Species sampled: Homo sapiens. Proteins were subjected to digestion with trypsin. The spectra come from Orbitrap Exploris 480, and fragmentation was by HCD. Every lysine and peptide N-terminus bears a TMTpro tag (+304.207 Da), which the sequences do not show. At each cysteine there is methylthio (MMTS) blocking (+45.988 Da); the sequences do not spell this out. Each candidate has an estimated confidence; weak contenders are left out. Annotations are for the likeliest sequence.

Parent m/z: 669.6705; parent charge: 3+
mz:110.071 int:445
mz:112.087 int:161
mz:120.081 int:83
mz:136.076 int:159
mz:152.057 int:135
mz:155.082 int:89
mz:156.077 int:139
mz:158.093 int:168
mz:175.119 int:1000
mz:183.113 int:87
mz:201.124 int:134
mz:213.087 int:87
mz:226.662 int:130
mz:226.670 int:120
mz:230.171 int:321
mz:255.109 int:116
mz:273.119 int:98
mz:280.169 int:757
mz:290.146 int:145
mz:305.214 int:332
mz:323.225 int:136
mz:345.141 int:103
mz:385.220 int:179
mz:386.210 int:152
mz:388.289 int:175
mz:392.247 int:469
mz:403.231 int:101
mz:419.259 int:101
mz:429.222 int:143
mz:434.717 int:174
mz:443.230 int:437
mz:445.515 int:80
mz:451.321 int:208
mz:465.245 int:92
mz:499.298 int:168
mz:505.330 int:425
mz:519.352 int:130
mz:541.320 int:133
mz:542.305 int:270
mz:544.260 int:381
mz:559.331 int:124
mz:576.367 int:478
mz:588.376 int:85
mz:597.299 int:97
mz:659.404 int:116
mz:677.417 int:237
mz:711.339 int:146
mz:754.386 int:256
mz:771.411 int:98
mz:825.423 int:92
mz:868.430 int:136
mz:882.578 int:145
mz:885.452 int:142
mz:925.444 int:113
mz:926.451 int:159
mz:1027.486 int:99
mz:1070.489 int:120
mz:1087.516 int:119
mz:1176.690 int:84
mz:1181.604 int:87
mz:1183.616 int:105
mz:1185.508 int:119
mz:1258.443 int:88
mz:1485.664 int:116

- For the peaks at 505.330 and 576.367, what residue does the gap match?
  The distance between the peaks is 71.037, which fits the residue mass of alanine (A), 71.037.

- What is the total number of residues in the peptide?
  It contains 15 residues.

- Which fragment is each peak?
  112.087: imm R-NH3 | 158.093: y1-NH3 | 175.119: y1 | 213.087: int PD | 273.119: y2-NH3 | 280.169: y4²⁺ | 290.146: y2 | 305.214: tag ion | 345.141: int TQD | 385.220: int DLR | 386.210: y6²⁺ | 392.247: b1 | 429.222: y3-NH3 | 434.717: y7-NH3²⁺ | 443.230: y7²⁺ | 505.330: b2 | 541.320: y4-H2O | 542.305: y4-NH3 | 544.260: y9²⁺ | 559.331: y4 | 576.367: b3 | 597.299: int PDLRD | 659.404: b4-H2O | 677.417: b4 | 754.386: y6-NH3 | 771.411: y6 | 868.430: y7-NH3 | 885.452: y7 | 1070.489: y9-NH3 | 1087.516: y9 | 1185.508: y10-NH3 | 1485.664: y13-NH3

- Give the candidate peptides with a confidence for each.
  - SLATQDSDNPDLRDR [0.99]